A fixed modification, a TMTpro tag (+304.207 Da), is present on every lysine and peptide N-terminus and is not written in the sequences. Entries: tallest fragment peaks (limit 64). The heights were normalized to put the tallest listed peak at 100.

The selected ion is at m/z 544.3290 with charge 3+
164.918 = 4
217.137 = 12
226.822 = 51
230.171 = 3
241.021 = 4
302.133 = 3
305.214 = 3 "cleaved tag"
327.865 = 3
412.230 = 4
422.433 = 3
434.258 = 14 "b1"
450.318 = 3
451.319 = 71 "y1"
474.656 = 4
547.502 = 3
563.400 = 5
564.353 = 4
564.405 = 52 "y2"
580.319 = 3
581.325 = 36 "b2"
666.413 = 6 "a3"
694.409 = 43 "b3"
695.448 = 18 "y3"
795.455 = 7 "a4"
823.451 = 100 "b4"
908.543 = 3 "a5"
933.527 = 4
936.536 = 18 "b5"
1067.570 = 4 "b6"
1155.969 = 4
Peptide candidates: {"EFLEIMLK": "99%"}
Modified residues: only the fixed ones
Formula: C64[13C]14H129N11[15N]4O19S
Monoisotopic mass: 1629.9661 Da
Share of listed intensity explained: 76%
Bond coverage: 7 of 7
Protein match: Regulator protein pilR (pilR, Q6MMW0)
Residues: 16-23
Taxon: Bdellovibrio bacteriovorus
Observed mass: 1629.965 Da
Order not fixed by the main ion series: none

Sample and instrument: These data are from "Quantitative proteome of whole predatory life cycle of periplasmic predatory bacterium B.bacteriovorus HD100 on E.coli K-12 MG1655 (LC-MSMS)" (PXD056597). This one is from Bdellovibrio bacteriovorus HD100. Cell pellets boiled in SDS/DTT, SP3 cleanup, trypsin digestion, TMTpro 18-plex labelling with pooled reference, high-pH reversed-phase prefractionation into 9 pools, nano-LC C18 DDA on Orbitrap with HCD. The peptides result from digestion with trypsin. Instrument = Orbitrap Fusion Lumos.